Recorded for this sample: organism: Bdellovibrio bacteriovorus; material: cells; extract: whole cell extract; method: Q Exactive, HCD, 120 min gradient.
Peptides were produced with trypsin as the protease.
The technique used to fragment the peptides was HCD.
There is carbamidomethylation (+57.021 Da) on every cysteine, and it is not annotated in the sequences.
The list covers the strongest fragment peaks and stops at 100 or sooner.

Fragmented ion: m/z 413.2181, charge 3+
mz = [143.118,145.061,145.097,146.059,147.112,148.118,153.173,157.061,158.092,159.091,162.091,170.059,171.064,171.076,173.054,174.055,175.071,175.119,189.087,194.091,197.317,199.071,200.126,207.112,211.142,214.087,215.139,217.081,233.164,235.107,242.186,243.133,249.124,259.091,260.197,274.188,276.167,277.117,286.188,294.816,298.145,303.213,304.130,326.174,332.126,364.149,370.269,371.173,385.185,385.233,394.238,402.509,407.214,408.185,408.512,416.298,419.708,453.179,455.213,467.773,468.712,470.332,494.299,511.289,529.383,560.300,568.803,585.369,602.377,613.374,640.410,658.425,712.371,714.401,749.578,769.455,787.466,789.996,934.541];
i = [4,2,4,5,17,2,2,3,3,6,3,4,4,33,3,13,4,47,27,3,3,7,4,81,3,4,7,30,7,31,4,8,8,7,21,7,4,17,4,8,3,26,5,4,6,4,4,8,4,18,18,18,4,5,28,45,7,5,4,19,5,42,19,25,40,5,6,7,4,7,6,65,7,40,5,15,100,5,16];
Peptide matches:
1. TDSFEEIIKR	99%
Mods: none; Calculated monoisotopic mass: 1236.6350 Da; Precursor error: -2.1 ppm; Cleavages seen: 9 of 9; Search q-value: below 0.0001; Protein: Protein-tyrosine phosphatase 2 (Bd1204, Q6MNP0); Species: Bdellovibrio bacteriovorus
Fragment assignments: 175.12: y1 +R, 303.21: y2 +K, 416.30: y3 +I, 529.38: y4 +I, 658.43: y5 +E, 787.47: y6 +E, 394.24: y6 2+, 934.54: y7 +F, 467.77: y7 2+, 511.29: y8 2+ +S, 568.80: y9 2+ +D, 217.08: b2 +TD, 158.09: y1-NH3, 286.19: y2-NH3, 640.41: y5-H2O, 769.46: y6-H2O, 385.23: y6-H2O 2+, 199.07: b2-H2O, 189.09: a2, 407.21: p-H2O 3+, 207.11: int. SF-CO, 215.14: int. EI-CO, 235.11: int. SF, 242.19: int. IK, 243.13: int. EI, 249.12: int. FE-CO, 259.09: int. EE, 277.12: int. FE, 364.15: int. SFE